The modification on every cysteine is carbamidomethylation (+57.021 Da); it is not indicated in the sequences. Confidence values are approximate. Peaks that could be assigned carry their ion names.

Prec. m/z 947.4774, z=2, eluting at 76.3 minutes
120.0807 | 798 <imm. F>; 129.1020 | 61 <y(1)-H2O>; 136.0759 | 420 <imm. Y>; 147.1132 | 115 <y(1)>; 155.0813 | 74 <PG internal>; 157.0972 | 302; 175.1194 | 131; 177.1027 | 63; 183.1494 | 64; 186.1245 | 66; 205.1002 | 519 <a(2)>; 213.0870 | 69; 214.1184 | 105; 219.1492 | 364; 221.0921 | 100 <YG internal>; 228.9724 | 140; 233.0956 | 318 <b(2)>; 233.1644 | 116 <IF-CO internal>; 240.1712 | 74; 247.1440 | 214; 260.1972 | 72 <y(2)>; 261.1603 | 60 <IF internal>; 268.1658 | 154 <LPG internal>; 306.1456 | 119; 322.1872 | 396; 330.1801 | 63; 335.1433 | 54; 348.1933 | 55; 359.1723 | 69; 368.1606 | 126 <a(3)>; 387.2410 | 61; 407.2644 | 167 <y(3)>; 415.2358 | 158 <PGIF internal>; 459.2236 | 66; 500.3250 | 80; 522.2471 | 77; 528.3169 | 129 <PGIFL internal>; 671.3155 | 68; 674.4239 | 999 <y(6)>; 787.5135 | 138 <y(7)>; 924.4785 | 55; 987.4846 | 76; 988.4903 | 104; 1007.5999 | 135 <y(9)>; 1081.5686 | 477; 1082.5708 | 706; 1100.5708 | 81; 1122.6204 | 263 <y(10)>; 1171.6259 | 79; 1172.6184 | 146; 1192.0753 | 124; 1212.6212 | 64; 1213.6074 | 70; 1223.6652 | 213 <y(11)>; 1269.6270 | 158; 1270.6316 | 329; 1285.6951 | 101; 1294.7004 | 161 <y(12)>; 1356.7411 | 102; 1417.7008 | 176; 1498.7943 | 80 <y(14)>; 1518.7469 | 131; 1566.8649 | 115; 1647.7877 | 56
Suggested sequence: TMYGFATN(deam)GYLPGIFLK (99%)
Mods: deamidation on N8 | Calculated mass: 1892.9383 Da | Explained intensity: 48%

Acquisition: Conditions of this sample: organism: Metallosphaera javensis; material: whole cells; treatment: none (host monoculture). The protease here was trypsin. Instrument = Orbitrap Exploris 480; fragmentation = HCD.